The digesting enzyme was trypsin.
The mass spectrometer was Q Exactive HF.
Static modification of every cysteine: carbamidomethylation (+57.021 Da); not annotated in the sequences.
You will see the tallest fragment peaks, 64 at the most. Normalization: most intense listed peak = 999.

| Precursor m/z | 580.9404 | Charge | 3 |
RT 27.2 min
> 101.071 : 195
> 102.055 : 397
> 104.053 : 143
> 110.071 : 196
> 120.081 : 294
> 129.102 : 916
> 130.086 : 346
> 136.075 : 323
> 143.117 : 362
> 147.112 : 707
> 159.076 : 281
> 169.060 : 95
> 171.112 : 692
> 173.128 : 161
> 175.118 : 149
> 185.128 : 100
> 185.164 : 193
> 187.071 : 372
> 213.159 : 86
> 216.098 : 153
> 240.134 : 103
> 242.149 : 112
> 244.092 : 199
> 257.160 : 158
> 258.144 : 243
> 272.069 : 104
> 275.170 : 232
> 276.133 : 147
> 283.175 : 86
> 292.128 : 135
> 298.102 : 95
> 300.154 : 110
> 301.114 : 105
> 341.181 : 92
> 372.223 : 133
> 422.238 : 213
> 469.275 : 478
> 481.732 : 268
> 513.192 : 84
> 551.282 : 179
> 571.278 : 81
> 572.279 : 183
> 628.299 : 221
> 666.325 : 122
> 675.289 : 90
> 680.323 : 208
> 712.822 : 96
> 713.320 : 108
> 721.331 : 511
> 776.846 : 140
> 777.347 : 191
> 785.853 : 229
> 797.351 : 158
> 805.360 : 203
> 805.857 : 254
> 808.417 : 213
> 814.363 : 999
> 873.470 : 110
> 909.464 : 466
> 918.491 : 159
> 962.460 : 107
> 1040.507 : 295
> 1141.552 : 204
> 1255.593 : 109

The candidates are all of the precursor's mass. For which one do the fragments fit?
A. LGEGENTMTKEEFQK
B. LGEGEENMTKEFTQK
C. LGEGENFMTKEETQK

A
Matched b and y ion counts: 17 for A, 9 for B and 11 for C.

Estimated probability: 0.99
Labelled peaks: imm. Q 101.07, imm. E 102.06, imm. M 104.05, imm. F 120.08, y1-H2O 129.10, y1-NH3 130.09, a2 143.12, y1 147.11, internal GE-CO 159.08, internal GE-H2O 169.06, b2 171.11, internal GE 187.07, internal NT 216.10, internal EN 244.09, y2-H2O 257.16, y2-NH3 258.14, y2 275.17, internal FQ 276.13, b3 300.15, internal GEN 301.11, y3 422.24, y4 551.28, y9 2+ 571.28, y10 2+ 628.30, y5 680.32, y12-NH3 2+ 712.82, y12-NH3 2+ iso1 713.32, y12 2+ 721.33, y13-H2O 2+ 776.85, y13-NH3 2+ 777.35, y13 2+ 785.85, y14-H2O 2+ 805.36, y14-NH3 2+ 805.86, y6 808.42, y14 2+ 814.36, y7 909.46, y8 1040.51, y9 1141.55, y10 1255.59